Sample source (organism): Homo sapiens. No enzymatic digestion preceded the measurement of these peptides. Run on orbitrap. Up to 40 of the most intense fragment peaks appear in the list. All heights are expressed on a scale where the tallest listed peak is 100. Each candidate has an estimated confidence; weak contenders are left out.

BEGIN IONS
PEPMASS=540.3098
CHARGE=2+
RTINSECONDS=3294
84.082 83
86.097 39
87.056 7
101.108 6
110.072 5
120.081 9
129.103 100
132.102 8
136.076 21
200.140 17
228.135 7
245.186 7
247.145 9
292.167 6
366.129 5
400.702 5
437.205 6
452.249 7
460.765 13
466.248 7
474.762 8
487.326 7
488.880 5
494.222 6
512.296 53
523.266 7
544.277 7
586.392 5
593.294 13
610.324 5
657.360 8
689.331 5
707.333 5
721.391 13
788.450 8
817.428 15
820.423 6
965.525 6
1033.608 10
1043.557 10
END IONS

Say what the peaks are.
* 132.102 = y(1) +I
* 245.186 = y(2) +L
* 487.326 = y(4) +KN
* 586.392 = y(5) +V
* 788.450 = y(7) +SD
* 292.167 = b(2) +KY
* 494.222 = b(4) +SD
* 593.294 = b(5) +V
* 721.391 = b(6) +K
* 474.762 = b(8)^2 +NL
* 817.428 = b(7)-18
* 466.248 = b(8)-17^2
* 101.108 = a(1)
* 366.129 = internal-YSD
* 84.082 = immonium K-17
* 86.097 = immonium L/I
* 87.056 = immonium N
* 136.076 = immonium Y

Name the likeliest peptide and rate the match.
- KYSDVKNLI: 99%

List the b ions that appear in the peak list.
b2, b4, b5, b6 and b8.

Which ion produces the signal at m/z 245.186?
m/z 245.186 is due to y(2), that is, the last 2 residues (LI), charge 1+.

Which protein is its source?
Zinc finger protein ZFAT (ZFAT, Q9P243), residues 362 to 370.